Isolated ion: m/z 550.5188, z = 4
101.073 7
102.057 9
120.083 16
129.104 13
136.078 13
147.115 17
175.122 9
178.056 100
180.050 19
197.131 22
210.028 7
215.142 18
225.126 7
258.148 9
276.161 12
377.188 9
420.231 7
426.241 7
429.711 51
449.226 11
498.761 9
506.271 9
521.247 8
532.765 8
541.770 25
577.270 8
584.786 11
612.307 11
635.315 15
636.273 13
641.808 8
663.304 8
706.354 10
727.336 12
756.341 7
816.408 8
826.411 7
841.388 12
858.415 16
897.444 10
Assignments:
m/z 101.073: Imm-Q
m/z 120.083: Imm-F
m/z 136.078: Imm-Y
m/z 175.122: y_1
m/z 197.131: b_2
m/z 377.188: internal-TFQ
m/z 426.241: b_5
m/z 449.226: y_7++
m/z 498.761: y_8++
m/z 584.786: y_10++
m/z 612.307: y_4
m/z 641.808: y_11++
m/z 727.336: y_5
m/z 826.411: y_6
m/z 897.444: y_7
Putative IDs:
* VPGATFQDTNGDVAVDHYHR - very strong
Elemental formula: C95H139N29O32
Monoisotopic mass: 2198.0141 Da
Error: +14.5 ppm
Cleavages seen: 10 of 19

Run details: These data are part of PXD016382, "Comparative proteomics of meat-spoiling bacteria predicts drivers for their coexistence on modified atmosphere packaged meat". Experimental condition: material: bacterial cells; medium: meat simulation medium; time: exponential growth phase. The digestion used trypsin. These are HCD spectra acquired on Q Exactive HF-X.